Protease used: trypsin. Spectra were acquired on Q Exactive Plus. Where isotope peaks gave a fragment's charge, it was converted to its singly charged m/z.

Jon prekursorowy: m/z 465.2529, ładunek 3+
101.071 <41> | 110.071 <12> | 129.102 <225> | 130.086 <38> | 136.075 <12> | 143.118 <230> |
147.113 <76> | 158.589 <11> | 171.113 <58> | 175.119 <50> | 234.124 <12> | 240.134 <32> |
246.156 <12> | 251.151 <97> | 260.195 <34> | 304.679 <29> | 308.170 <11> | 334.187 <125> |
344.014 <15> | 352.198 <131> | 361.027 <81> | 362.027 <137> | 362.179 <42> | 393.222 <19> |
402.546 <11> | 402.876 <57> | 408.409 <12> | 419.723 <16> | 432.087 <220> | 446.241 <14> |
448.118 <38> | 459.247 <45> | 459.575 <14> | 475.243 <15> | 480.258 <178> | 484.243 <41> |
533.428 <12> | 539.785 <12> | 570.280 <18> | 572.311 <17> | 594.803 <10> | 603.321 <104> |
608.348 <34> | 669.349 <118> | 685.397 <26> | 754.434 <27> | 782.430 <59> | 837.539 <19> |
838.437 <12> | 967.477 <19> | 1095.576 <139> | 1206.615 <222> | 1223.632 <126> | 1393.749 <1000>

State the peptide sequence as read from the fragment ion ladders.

The precursor sits at m/z 465.2529 with charge 3+, so the neutral mass is 1392.737 Da.

y series, reading in from the C-terminus, initial value water plus a proton (19.018):
y1 175.119: +156.101 = R
y2 246.156: +71.037 = A
y3 393.222: +147.066 = F
y4 480.258: +87.036 = S
y5 608.348: +128.090 = K
y7 838.437: +230.089 = tentatively E + T, or M + V, order unknown
y8 967.477: +129.040 = E
y9 1095.576: +128.099 = K
y10 1223.632: +128.056 = Q
Subtracting the last y ion from MH+: 170.11 = tentatively A + V, or G + L/I, order unknown

That gives <170.11>QKE<230.089>KSFAR; these steps do not settle the rest.

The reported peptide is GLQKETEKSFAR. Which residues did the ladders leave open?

GL weighs 170.106, for the gap of 170.11.
TE weighs 230.090, for the gap of 230.089.
Calculated mass 1392.736 Da; observed 1392.737 Da.

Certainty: 99%
Matched peaks: 101.07 -> imm(Q) | 143.12 -> a(2) | 171.11 -> b(2) | 175.12 -> y(1) | 246.16 -> y(2) | 304.68 -> y(5)(2+) | 393.22 -> y(3) | 419.72 -> y(7)(2+) | 446.24 -> y(11)(3+) | 459.25 -> parent-18(3+) | 459.58 -> parent-17(3+) | 475.24 -> y(8)-18(2+) | 480.26 -> y(4) | 484.24 -> y(8)(2+) | 539.79 -> y(9)-17(2+) | 603.32 -> y(10)-18(2+) | 608.35 -> y(5) | 838.44 -> y(7) | 967.48 -> y(8) | 1095.58 -> y(9) | 1206.62 -> y(10)-17 | 1223.63 -> y(10)